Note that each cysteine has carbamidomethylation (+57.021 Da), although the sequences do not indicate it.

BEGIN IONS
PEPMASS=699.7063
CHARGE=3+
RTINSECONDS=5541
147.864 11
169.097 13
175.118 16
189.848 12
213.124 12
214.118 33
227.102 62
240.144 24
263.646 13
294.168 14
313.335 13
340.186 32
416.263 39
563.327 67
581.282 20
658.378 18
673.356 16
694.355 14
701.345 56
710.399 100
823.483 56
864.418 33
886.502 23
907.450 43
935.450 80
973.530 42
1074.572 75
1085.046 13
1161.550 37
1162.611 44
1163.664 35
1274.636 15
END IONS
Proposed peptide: RHPYFYAPELLFFAK(ac)R, 90%
Share of listed intensity explained: 62%
From protein: Albumin (ALB, P02768)
Position in protein: 169-184
Residues whose order the peaks leave open: R1-H2, P3-F5, P8-E9, A14-K15
Ions assigned: 169.097 [internal AP], 175.118 [y1], 227.102 [internal PE], 294.168 [b2], 340.186 [internal PEL], 416.263 [y3], 563.327 [y4], 581.282 [b9^2], 673.356 [a5], 694.355 [b11^2], 701.345 [b5], 710.399 [y5], 823.483 [y6], 864.418 [b6], 935.450 [b7], 1161.550 [b9], 1274.636 [b10]

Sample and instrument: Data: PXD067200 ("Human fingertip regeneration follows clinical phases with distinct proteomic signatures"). The biological source of the sample is Homo sapiens. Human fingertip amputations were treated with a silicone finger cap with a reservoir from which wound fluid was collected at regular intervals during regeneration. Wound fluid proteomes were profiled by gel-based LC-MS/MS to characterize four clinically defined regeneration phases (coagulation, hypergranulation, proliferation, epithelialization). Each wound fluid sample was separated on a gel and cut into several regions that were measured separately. Digest: trypsin. The spectra were recorded on Q Exactive HF.